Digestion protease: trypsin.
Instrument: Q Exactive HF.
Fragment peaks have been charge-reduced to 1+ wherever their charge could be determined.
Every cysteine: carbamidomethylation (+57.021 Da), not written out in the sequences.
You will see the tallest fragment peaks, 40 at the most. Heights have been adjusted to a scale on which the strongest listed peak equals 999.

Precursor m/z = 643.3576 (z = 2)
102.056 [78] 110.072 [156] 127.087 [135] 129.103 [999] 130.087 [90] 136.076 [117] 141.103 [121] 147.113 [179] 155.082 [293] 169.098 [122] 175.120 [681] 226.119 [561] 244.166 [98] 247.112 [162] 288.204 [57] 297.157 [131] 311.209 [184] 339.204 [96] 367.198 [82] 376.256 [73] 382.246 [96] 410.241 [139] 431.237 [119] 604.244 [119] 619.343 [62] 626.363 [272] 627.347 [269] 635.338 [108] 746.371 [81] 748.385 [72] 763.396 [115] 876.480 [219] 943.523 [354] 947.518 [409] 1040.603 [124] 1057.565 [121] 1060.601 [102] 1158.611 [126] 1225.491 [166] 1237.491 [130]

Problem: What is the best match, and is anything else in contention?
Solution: {"GPALAIQSGDKTK": "high, 99%"}

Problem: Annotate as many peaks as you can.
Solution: 127.087 -> a2, 129.103 -> y1-H2O, 130.087 -> y1-NH3, 147.113 -> y1, 155.082 -> b2, 226.119 -> b3, 311.209 -> a4, 339.204 -> b4, 376.256 -> y3, 382.246 -> a5, 410.241 -> b5, 635.338 -> y6, 746.371 -> y7-NH3, 763.396 -> y7, 876.480 -> y8, 947.518 -> y9, 1060.601 -> y10

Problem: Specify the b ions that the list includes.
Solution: b2, b3, b4 and b5.

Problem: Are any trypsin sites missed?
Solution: The sequence shows 1: after K11.